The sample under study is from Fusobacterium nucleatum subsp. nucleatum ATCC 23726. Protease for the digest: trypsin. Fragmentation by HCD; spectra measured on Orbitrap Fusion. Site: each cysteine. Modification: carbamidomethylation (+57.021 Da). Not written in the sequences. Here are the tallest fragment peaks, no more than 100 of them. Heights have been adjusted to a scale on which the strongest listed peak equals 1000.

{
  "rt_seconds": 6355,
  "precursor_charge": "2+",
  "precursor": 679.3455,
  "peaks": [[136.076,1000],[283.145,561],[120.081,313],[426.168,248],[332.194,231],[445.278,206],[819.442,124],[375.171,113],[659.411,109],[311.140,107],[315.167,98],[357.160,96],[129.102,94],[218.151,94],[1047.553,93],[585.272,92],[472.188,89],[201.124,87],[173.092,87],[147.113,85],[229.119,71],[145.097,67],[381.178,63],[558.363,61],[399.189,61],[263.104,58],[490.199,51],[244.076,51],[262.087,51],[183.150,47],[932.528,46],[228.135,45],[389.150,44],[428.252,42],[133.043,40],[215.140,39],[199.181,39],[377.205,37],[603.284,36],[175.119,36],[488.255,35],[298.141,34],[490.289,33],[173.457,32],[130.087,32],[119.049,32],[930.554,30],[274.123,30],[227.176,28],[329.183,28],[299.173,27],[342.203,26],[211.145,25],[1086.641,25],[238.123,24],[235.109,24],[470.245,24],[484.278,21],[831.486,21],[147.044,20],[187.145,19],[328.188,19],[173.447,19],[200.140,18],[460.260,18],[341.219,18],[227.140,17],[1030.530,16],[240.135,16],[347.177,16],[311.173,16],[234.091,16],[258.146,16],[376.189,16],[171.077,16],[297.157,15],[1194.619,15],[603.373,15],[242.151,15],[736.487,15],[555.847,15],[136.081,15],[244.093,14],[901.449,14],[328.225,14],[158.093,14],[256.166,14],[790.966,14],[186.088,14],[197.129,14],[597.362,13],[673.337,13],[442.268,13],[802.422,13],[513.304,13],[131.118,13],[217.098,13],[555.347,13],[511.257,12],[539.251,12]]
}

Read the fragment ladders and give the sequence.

For the precursor at m/z 679.3455 in charge state 2+, the neutral mass is 1356.676 Da.

Beginning at water plus a proton (19.018), read the y ions from the C-terminus:
y1 147.113: +128.095 = K
y2 218.151: +71.038 = A
y3 332.194: +114.043 = N
y4 445.278: +113.084 = L/I
y5 558.363: +113.085 = L/I
y6 659.411: +101.048 = T
y7 819.442: +160.031 = C(+57.02)
y8 932.528: +113.086 = L/I
y9 1047.553: +115.025 = D
y10 1194.619: +147.066 = F
Gap from the last y ion to MH+: 163.06 = Y

For the b series, read from the N-terminus and start from a proton (1.007):
b2 311.140: +310.133 = perhaps F + Y (order unknown)
b3 426.168: +115.028 = D
b4 539.251: +113.083 = L/I

Answer: the peptide is YFDLCTIINAK, with calculated mass 1356.675 Da. These steps cannot tell L from I.

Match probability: 0.99
Peaks accounted for: imm. F at 120.081, y1-H2O at 129.102, y1-NH3 at 130.087, imm. C(cam) at 133.043, imm. Y at 136.076, y1 at 147.113, internal-NA-CO at 158.093, internal-NA at 186.088, internal-TI-CO at 187.145, internal-TI-H2O at 197.129, internal-II-CO at 199.181, y2-H2O at 200.140, y2-NH3 at 201.124, internal-TI at 215.140, y2 at 218.151, internal-II at 227.176, internal-IN at 228.135, internal-DL at 229.119, internal-CT-CO at 234.091, internal-FD-CO at 235.109, internal-CT-H2O at 244.076, internal-CT at 262.087, internal-FD at 263.104, internal-LC at 274.123, a2 at 283.145, internal-INA at 299.173, b2 at 311.140, y3-NH3 at 315.167, internal-TII at 328.225, y3 at 332.194, internal-IIN at 341.219, internal-LCT-H2O at 357.160, internal-LCT at 375.171, internal-FDL at 376.189, internal-DLC at 389.150, b3 at 426.168, y4-NH3 at 428.252, internal-TIIN at 442.268, y4 at 445.278, internal-LCTI at 488.255, internal-DLCT at 490.199, a4 at 511.257, b4 at 539.251, y5 at 558.363, y6 at 659.411, y7-NH3 at 802.422, y7 at 819.442, y8 at 932.528, y9-NH3 at 1030.530, y9 at 1047.553, y10 at 1194.619